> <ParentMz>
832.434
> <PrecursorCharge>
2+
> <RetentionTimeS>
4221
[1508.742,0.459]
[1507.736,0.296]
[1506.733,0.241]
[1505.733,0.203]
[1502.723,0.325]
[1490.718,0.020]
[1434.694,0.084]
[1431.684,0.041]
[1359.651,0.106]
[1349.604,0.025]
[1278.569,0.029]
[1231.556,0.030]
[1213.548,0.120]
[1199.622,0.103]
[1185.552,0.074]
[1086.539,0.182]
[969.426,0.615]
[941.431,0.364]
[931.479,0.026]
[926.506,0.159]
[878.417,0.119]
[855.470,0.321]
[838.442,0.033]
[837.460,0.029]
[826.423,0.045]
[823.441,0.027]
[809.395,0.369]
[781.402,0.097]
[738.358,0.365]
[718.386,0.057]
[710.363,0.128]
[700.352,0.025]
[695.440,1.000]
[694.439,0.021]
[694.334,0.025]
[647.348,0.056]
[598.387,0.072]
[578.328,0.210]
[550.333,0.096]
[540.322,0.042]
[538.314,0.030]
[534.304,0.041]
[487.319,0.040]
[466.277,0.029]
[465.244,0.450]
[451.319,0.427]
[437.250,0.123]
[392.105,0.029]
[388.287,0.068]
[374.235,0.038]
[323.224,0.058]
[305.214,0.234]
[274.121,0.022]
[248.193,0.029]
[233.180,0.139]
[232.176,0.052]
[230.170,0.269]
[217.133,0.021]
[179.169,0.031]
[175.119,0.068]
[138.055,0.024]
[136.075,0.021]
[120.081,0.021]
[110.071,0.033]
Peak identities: {"y3": 695.440, "b5": 969.426, "b1": 465.244, "y1": 451.319, "b4": 809.395, "b3": 738.358, "a5": 941.431, "y4": 855.470, "whole tag": 305.214, "b2": 578.328, "y6": 1086.539, "y5": 926.506, "a3": 710.363, "a1": 437.250, "b7": 1213.548, "y7": 1199.622, "a4": 781.402, "a2": 550.333, "a7": 1185.552, "y2": 598.387, "y4-NH3": 838.442, "C(cam)AC(cam) internal": 392.105, "y4-H2O": 837.460, "LC(cam) internal": 274.121, "F immonium": 120.081}
Ranking:
1) (tmtpro)-C(cam)LC(cam)AC(cam)PFK(tmtpro) 0.99
PTMs: a TMTpro tag on the N-terminus, carbamidomethylation on C1, carbamidomethylation on C3, carbamidomethylation on C5 and a TMTpro tag on K8
Formula: C60[13C]14H120N14[15N]4O18S3
Monoisotopic mass: 1662.8541 Da
Intensity explained: 63%
Backbone bonds with an ion: 7 of 7
Source protein: Complement component C9 (C9, P02748)
Position in protein: 526-533
Measured neutral mass: 1662.853 Da

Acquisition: The sample material stems from Homo sapiens. Cleavage enzyme: trypsin. The fragmentation method was HCD, and the measurements were made on Orbitrap Exploris 480.